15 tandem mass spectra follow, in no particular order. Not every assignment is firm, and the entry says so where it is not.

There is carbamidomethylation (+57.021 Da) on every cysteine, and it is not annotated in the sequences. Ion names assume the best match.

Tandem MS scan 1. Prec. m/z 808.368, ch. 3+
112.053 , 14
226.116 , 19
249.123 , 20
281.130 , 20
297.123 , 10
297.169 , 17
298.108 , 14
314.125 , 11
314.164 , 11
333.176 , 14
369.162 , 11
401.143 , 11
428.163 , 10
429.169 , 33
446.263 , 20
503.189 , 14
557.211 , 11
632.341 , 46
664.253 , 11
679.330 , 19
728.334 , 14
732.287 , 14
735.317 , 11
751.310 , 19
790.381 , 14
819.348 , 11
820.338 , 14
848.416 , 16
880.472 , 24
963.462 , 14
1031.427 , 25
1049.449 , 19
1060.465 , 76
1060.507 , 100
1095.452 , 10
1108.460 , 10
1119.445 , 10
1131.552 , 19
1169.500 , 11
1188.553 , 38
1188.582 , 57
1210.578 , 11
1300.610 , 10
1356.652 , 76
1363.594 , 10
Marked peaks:
333.176  y3
446.263  y4
632.341  y5
848.416  y7
1060.507  y9
1131.552  y10
1188.553  y11
1356.652  y13
503.189  b5
751.310  b7
1363.594  b14
297.123  b3-H2O
298.108  b3-NH3
820.338  b8-H2O
1049.449  b10-H2O
249.123  int. TF
Sequences that fit:
1. GQEGMTFSTQPAGAPDTDWLADK, 0.90
Mods: none
Formula: C104H155N27O38S
Organism: Escherichia coli
Residues whose order the peaks leave open: G1-M5, T6-F7, S8-Q10, P11-A12, P15-D16, T17-D18, A21-K23

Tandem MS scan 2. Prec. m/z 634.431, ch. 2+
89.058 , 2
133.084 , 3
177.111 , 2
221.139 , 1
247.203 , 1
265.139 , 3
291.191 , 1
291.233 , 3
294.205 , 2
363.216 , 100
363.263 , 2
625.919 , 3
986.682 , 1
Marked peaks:
625.919  precursor-NH3²⁺
Sequences that fit:
1. LAGKLVLLTALR, 0.60
2. another sequence or form, 0.40

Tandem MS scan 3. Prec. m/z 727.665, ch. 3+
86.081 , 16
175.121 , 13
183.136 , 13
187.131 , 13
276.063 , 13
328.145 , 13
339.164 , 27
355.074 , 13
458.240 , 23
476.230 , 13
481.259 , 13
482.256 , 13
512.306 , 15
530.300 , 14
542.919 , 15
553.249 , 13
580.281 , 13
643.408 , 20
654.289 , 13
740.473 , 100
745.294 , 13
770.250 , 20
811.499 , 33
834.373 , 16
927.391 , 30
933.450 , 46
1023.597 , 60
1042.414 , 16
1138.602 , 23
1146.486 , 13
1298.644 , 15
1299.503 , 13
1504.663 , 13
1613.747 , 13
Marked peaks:
175.121  y1
643.408  y5
740.473  y6
811.499  y7
1023.597  y9
1138.602  y10
1298.644  y11
770.250  b7
Sequences that fit:
1. DVTT[Phospho]GDTLCDPDAPIILER, 0.40
2. DVT[Phospho]TGDTLCDPDAPIILER, 0.35
3. DVTTGDT[Phospho]LCDPDAPIILER, 0.15
Positional isomers that this scan does not fully resolve.
Organism: Escherichia coli

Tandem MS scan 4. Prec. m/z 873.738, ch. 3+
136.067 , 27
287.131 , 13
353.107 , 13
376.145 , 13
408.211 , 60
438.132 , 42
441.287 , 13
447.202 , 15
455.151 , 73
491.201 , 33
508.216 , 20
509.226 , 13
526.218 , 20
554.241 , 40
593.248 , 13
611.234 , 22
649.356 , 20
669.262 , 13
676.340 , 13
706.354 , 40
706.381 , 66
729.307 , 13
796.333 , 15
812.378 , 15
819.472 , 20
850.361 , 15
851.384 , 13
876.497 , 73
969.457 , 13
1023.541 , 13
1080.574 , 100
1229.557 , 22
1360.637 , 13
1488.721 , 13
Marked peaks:
408.211  y4
649.356  y7
706.381  y8
819.472  y9
1023.541  y11
1080.574  y12
455.151  b5
611.234  b7
438.132  b5-NH3
850.361  b10-H2O
Sequences that fit:
1. [Gln->pyro-Glu]-QNGDGVGGSITYDYEGFGIGAAVSSSK, 0.90
Mods: cyclisation to pyroglutamate on the N-terminus
Formula: C113H167N29O43
Organism: Escherichia coli
Residues whose order the peaks leave open: Q1-G5, V6-G7, G8-E15, F17-G18, A21-V23, S24-K27

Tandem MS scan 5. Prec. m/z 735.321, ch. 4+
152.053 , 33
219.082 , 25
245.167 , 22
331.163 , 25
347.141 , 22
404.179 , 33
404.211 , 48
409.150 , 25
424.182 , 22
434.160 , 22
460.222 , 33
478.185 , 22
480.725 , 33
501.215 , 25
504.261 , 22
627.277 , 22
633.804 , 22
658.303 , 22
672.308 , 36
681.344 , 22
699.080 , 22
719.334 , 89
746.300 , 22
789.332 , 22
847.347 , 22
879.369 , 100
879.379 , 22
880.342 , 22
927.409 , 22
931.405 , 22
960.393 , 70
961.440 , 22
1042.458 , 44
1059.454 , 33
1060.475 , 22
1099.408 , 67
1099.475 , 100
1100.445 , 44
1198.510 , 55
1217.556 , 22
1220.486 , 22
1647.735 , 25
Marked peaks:
719.334  y6
879.369  y7
1099.475  y9
1198.510  y10
847.347  y14²⁺
219.082  b2
347.141  b3
460.222  b4
931.405  y15-H2O²⁺
1042.458  b10-NH3
Sequences that fit:
1. M[Oxidation]AQLNSQNGVWSCTFVGYCSEVCPK, 0.90
Mods: oxidation on M1
Formula: C124H188N34O41S4
Organism: Escherichia coli
Residues whose order the peaks leave open: M1-A2, N5-W11, S12-F15, G17-Y18, S20-K25

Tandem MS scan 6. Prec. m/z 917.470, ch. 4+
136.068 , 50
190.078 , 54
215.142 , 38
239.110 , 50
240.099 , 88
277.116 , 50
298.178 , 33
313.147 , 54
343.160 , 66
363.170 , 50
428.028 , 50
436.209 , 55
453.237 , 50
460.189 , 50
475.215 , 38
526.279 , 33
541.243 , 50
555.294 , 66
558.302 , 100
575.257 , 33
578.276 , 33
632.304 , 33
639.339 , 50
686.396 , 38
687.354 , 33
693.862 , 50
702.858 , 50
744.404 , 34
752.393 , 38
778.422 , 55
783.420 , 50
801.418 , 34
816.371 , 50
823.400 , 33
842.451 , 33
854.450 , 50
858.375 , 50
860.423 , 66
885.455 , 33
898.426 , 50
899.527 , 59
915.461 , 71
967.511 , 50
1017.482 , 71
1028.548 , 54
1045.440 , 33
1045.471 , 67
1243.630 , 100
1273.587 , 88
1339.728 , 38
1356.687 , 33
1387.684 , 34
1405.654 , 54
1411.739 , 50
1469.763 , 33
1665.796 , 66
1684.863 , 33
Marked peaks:
277.116  y3
558.302  y6
686.396  y7
915.461  y9
1028.548  y10
1243.630  y12
1356.687  y13
885.455  y34⁴⁺
702.858  b13²⁺
860.423  b16²⁺
783.420  y8-NH3
898.426  y9-NH3
239.110  b2-H2O
240.099  b2-NH3
816.371  b8-NH3
1045.471  b10-NH3
1273.587  b12-H2O
1387.684  b13-NH3
801.418  b15-NH3²⁺
363.170  int. TFN
Sequences that fit:
1. QQPGHEGVTQQTLTLTFNSSGVLTNIDNKPALSGN, 0.60
2. another sequence or form, 0.40

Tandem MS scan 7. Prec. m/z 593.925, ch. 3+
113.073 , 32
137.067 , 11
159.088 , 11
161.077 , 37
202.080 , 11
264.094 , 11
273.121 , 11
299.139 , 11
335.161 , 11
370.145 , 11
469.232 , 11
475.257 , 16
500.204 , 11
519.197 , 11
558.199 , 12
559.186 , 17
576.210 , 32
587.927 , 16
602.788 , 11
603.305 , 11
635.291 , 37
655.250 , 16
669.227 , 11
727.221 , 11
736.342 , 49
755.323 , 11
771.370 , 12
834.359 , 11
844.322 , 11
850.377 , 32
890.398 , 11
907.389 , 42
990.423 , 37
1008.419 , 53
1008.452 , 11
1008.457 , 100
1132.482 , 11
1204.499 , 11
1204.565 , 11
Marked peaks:
475.257  y4
635.291  y5
736.342  y6
850.377  y7
907.389  y8
1008.452  y9
1204.565  y11
602.788  y11²⁺
576.210  b6
990.423  y9-H2O
558.199  b6-H2O
559.186  b6-NH3
655.250  b7-H2O
161.077  a2
587.927  precursor-H2O³⁺
273.121  int. TGN
Sequences that fit:
1. GMGESNPVTGNTCDNVK, 0.90
Mods: only the fixed ones
Formula: C69H114N22O29S2
Organism: Escherichia coli
Residues whose order the peaks leave open: G1-N6, P7-V8, D14-K17

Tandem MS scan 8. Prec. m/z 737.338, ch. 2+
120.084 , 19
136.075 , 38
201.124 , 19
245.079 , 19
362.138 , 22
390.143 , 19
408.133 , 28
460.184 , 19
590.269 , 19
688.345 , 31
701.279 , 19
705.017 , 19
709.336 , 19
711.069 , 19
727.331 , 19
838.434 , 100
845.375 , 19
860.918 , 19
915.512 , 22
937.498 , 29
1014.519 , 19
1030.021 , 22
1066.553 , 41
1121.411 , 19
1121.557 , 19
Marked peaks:
838.434  y8
937.498  y9
1066.553  y10
245.079  b2
408.133  b3
201.124  int. VT
136.075  imm. Y
Sequences that fit:
1. EDYEVTGGTVEFK, 0.90
Mods: none
Formula: C65H96N14O25
Organism: Escherichia coli
Residues whose order the peaks leave open: E1-D2, T6-K13

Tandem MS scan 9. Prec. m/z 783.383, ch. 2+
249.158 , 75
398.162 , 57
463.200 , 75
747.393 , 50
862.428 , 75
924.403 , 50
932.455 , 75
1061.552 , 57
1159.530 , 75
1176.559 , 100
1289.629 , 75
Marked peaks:
463.200  y3
932.455  y7
1289.629  y10
747.393  b6
862.428  b7
249.158  a2
Sequences that fit:
1. YIIDELDQICQR, 0.90
Mods: only the fixed ones
Formula: C67H108N18O23S
Organism: Escherichia coli
Residues whose order the peaks leave open: Y1-I2, I3-E5, Q8-I9, C10-R12

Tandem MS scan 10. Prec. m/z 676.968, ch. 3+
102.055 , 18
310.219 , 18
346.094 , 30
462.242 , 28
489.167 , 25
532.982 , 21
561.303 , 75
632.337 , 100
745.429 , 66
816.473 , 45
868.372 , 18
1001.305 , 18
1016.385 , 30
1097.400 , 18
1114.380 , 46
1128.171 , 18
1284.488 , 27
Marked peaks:
462.242  y4
561.303  y5
632.337  y6
745.429  y7
816.473  y8
346.094  b3
1001.305  b8
1114.380  b9
1284.488  b11
1016.385  b9-H3PO4
Sequences that fit:
1. DDDPS[Phospho]FDELVALAVETGR, 0.90
Mods: phosphorylation on S5
Formula: C83H130N21O36P
Organism: Escherichia coli
Residues whose order the peaks leave open: P4-E8, E15-R18

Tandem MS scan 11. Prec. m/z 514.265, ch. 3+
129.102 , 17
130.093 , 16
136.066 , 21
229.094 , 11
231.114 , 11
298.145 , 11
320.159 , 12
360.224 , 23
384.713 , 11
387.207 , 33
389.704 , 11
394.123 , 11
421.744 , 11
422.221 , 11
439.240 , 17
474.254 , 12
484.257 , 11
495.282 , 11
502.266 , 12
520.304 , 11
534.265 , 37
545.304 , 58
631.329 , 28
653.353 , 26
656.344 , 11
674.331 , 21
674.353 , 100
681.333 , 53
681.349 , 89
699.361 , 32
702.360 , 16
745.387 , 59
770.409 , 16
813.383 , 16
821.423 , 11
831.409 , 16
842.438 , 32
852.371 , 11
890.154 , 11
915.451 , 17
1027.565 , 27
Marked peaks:
360.224  y4
545.304  y6
674.353  y7
745.387  y8
842.438  y9
699.361  b5
534.265  b9²⁺
129.102  y1-H2O
656.344  y7-H2O
387.207  b3-H2O
681.333  b5-H2O
389.704  b6-H2O²⁺
229.094  int. NGG
Sequences that fit:
1. EFKFFPAEANGGVK, 0.90
Mods: none
Formula: C73H105N17O20
Organism: Escherichia coli
Residues whose order the peaks leave open: E1-F5, G11-K14

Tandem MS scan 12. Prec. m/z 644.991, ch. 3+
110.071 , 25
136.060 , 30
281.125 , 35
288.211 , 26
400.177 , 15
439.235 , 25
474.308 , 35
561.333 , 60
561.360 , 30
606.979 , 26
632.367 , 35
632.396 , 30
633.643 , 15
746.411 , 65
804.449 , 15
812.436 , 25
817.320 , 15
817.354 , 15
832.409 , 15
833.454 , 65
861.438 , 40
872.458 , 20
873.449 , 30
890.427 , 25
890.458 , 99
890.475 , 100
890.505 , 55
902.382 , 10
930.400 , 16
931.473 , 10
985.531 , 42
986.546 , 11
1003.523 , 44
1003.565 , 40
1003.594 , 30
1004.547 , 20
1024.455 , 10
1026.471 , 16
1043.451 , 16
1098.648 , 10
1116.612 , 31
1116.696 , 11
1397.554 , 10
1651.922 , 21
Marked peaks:
474.308  y4
561.333  y5
632.367  y6
746.411  y7
833.454  y8
890.475  y9
1003.565  y10
861.438  y16²⁺
606.979  y17³⁺
817.320  b7
930.400  b8
872.458  y9-H2O
873.449  y9-NH3
985.531  y10-H2O
1098.648  y11-H2O
812.436  y16-H3PO4²⁺
281.125  b3-H2O
1026.471  b9-NH3
110.071  imm. H
Sequences that fit:
1. NPSIS[Phospho]THLLGSNASSVIR, 0.55
2. NPS[Phospho]ISTHLLGSNASSVIR, 0.35
3. NPSIST[Phospho]HLLGSNASSVIR, 0.10
Positional isomers that this scan does not fully resolve.
Organism: Escherichia coli

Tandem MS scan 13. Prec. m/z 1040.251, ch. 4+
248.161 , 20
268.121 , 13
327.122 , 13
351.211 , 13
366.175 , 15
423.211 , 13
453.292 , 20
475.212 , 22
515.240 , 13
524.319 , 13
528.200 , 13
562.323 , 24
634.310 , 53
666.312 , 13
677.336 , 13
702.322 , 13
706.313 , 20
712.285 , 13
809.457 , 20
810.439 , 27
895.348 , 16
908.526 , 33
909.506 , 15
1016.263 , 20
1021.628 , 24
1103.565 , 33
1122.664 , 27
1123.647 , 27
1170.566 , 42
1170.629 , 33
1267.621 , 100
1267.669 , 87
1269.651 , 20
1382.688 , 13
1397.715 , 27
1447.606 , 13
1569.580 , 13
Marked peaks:
702.322  y11-H2O²⁺
Sequences that fit:
1. LTGYDAVCMQPNSGAQGEYAGLLAIRHYHESRNEGHR, 0.15
2. T[Phospho]VLEALPAASHPM[Oxidation]DVM[Oxidation]RTGVSALGCTLPEKEGHTVSGAR, 0.15
3. TVLEALPAAS[Phospho]HPM[Oxidation]DVM[Oxidation]RTGVSALGCTLPEKEGHTVSGAR, 0.10
4. TVLEALPAASHPM[Oxidation]DVM[Oxidation]RTGVS[Phospho]ALGCTLPEKEGHTVSGAR, 0.10
5. another sequence or form, 0.50

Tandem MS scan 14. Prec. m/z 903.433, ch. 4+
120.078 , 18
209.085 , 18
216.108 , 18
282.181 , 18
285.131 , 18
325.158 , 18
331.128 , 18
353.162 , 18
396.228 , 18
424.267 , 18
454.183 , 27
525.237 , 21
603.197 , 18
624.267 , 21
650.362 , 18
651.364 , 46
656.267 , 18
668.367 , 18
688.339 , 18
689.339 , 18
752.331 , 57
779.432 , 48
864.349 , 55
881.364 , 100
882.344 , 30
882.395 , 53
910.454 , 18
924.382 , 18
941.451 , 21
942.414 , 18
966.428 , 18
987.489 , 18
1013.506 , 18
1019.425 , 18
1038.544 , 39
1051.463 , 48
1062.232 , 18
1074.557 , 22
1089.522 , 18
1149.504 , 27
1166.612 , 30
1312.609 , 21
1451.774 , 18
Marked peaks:
624.267  y5
752.331  y7
881.364  y8
1051.463  y10
1312.609  y12
668.367  b6
1038.544  b9
1166.612  b10
864.349  y8-NH3
942.414  y18-NH3²⁺
650.362  b6-H2O
120.078  imm. F
Sequences that fit:
1. QVNVNLELQQSSQNQVDSSSIFNGIEGAEM[Oxidation]SNK, 0.90
Mods: oxidation on M30
Formula: C148H240N44O59S
Organism: Escherichia coli
Residues whose order the peaks leave open: Q1-L6, E7-Q9, S11-I21, F22-N23, G24-I25, G27-A28, E29-K33

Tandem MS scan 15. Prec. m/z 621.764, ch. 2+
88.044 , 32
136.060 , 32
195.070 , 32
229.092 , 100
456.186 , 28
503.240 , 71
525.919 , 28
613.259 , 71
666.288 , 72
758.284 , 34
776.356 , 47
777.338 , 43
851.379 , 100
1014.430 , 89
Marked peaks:
666.288  y4
851.379  y6
1014.430  y7
229.092  b2
613.259  precursor-NH3²⁺
Sequences that fit:
1. NNYGQY[Phospho]LYK, 0.45
2. NNYGQYLY[Phospho]K, 0.45
Positional isomers that this scan does not fully resolve.
Organism: Escherichia coli

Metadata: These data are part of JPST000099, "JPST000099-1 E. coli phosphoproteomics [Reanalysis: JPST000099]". The biological material was derived from Escherichia coli. Cleaved with trypsin. Analysis was carried out on TripleTOF 5600.